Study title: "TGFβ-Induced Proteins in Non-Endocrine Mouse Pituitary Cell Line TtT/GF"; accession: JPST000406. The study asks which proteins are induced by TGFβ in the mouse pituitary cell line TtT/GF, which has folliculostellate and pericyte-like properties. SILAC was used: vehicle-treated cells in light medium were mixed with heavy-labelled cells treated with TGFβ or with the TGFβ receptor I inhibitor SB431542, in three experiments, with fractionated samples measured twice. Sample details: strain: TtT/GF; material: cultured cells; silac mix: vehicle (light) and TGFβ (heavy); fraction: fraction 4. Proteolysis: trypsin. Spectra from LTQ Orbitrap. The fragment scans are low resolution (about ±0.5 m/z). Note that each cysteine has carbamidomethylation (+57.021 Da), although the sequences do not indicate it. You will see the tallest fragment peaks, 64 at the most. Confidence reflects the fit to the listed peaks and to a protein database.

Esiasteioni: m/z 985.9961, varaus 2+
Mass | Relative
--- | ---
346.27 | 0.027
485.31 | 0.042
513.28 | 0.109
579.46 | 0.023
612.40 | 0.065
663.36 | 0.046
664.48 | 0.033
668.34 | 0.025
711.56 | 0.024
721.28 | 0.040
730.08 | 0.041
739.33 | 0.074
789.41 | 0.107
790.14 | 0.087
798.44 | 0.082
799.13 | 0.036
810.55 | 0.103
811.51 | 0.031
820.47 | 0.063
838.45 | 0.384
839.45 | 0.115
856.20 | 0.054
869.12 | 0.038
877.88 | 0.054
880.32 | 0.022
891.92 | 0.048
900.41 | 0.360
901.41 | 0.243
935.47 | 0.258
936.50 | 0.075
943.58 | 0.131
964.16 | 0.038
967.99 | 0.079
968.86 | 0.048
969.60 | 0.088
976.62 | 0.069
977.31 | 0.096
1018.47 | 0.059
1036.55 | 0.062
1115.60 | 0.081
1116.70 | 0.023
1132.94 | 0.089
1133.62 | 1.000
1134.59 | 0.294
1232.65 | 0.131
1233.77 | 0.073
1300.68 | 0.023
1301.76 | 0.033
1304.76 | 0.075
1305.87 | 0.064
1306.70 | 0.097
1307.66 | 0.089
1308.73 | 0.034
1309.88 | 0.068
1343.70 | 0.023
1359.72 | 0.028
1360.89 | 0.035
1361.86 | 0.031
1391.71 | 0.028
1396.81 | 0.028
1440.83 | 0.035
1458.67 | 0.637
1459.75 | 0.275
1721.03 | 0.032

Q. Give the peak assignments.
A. y6 = 612.40, y11 = 1133.62, y12 +V = 1232.65, y14 +PE = 1458.67, y14++ = 730.08, y15++ +H = 798.44, b4 = 513.28, b6 +PE = 739.33, b12 = 1359.72, y13-H2O = 1343.70, y14-H2O = 1440.83, y15-H2O++ = 789.41, b6-H2O = 721.28, a4 = 485.31, a7 = 810.55, y8 or b7 = 838.45, b8 or y9 = 935.47, b10-H2O or y11-H2O = 1115.60, precursor-H2O++ = 977.31, y11 iso1 = 1134.59, y12 iso1 = 1233.77, y14 iso1 = 1459.75

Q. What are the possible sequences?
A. LFDHPEVPTPPESASVSR(+6)
Probability correct: 99%

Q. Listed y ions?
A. y6, y11, y12, y14 and y15.

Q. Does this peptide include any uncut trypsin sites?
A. None were missed.

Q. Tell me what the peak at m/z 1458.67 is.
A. The ion y14 gives the peak at m/z 1458.67; it corresponds to the last 14 residues (PEVPTPPESASVSR), charge 1+.